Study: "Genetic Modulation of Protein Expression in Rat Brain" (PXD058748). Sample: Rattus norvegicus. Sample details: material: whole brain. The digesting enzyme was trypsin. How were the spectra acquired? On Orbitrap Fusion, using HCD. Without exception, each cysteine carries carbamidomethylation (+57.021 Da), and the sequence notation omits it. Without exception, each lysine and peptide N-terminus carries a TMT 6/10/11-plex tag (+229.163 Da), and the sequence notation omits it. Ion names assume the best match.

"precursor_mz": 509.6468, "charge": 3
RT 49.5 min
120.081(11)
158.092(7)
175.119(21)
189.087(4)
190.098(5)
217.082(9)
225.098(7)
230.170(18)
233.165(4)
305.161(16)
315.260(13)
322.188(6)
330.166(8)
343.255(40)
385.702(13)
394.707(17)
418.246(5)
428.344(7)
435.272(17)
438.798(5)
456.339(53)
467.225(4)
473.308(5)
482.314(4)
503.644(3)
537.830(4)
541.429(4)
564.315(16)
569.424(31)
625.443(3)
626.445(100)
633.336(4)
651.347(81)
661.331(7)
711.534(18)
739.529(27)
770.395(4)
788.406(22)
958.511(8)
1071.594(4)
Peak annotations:
626.445: b4
651.347: y5
456.339: b2
343.255: b1
569.424: b3
739.529: b5
788.406: y6
175.119: y1
711.534: a5
230.170: cleaved tag
435.272: y3
394.707: y6(2+)
305.161: y2-17
564.315: y4
385.702: y6-18(2+)
315.260: a1
120.081: immonium F
217.082: int(SE)
958.511: y8
330.166: int(SEL)
428.344: a2
158.092: y1-17
225.098: int(HS)
322.188: y2
473.308: b7-18(2+)
418.246: y3-17
438.798: b6(2+)
633.336: y5-18
482.314: b7(2+)
541.429: a3
537.830: b8-18(2+)
1071.594: y9
770.395: y6-18
189.087: int(SE-28)
467.225: int(LHSE)
503.644: parent-18(3+)
Candidates, best first:
  LLLGLHSELFR [99%]
Mods: only the fixed ones; Formula: C69[13C]4H120N17[15N]O17; Theoretical neutral mass: 1525.9183 Da; Species: Rattus norvegicus; Measured neutral mass: 1525.919 Da